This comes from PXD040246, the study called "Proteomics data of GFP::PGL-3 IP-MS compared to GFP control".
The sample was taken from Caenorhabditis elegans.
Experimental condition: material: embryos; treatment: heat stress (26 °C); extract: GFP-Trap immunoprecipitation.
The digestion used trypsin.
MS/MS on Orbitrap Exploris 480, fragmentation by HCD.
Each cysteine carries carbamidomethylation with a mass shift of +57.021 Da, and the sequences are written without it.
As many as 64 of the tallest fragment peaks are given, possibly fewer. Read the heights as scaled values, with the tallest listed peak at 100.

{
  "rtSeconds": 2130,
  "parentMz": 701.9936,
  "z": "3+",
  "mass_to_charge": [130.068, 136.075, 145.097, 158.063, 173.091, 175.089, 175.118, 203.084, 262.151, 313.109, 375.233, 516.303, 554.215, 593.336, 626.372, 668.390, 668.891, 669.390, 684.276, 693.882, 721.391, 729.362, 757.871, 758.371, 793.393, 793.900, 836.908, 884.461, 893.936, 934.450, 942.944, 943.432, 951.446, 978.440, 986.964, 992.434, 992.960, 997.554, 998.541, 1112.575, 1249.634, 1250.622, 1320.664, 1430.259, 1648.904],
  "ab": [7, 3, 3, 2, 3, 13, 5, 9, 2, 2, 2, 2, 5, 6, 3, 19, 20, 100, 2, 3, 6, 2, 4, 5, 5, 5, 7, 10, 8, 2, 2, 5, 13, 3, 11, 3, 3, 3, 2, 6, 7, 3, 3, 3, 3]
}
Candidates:
* MADNSAGHAHDIYQFAISR (0.99)
Mods: none
Calculated mass: 2102.9592 Da
Error: -0.1 ppm
Source protein: BUB1 N-terminal domain-containing protein (san-1, O02053)
Species: Caenorhabditis elegans
Order taken from the database: F15-A16
Peak identities:
136.075  Imm-Y
175.089  a2
175.118  y1
203.084  b2
262.151  y2
375.233  y3
554.215  b11++
593.336  y5
721.391  y6
729.362  y12++
757.871  y13++
758.371  y13++ 13C
793.393  y14++
793.900  y14++ 13C
836.908  y15++
884.461  y7
893.936  y16++
942.944  y17-NH3++
951.446  y17++
978.440  y18-NH3++
986.964  y18++
997.554  y8
1112.575  y9
1249.634  y10
1320.664  y11